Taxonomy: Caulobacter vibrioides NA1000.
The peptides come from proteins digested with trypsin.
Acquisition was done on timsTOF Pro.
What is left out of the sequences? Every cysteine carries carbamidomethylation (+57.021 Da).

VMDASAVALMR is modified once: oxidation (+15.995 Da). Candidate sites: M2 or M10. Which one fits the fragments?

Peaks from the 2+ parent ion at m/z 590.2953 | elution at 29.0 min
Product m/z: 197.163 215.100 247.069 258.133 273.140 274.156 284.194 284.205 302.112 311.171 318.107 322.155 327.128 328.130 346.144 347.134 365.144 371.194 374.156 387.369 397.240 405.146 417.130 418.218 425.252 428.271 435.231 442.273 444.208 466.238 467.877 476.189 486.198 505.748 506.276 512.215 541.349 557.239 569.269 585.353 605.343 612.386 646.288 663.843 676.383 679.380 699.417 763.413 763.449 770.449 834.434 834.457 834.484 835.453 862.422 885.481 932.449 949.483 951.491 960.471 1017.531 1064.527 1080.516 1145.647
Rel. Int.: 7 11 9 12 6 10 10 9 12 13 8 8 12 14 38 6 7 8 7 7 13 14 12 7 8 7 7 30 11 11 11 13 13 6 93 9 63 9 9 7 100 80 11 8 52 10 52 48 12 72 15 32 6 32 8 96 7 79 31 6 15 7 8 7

The peptide is VMDASAVALM[Oxidation]R; the site is M10. When tested against y4 at 506.276, y5 at 605.343 and y9 at 949.483, the placement at M10 holds and the placement at M2 does not.

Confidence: 99%
Fragment annotation: [(605.343, "y5"), (885.481, "y9-CH4SO"), (506.276, "y4"), (612.386, "y6-CH4SO"), (949.483, "y9"), (770.449, "y8-CH4SO"), (541.349, "y5-CH4SO"), (699.417, "y7-CH4SO"), (676.383, "y6"), (763.413, "y7"), (346.144, "b3"), (835.453, "y8+i"), (834.457, "y8"), (405.146, "int. MDAS"), (328.130, "b3-H2O"), (486.198, "b5-H2O"), (466.238, "y9-H2O^2"), (557.239, "b6-H2O"), (322.155, "y2"), (1080.516, "y10"), (932.449, "y9-NH3"), (418.218, "y3-NH3"), (435.231, "y3")]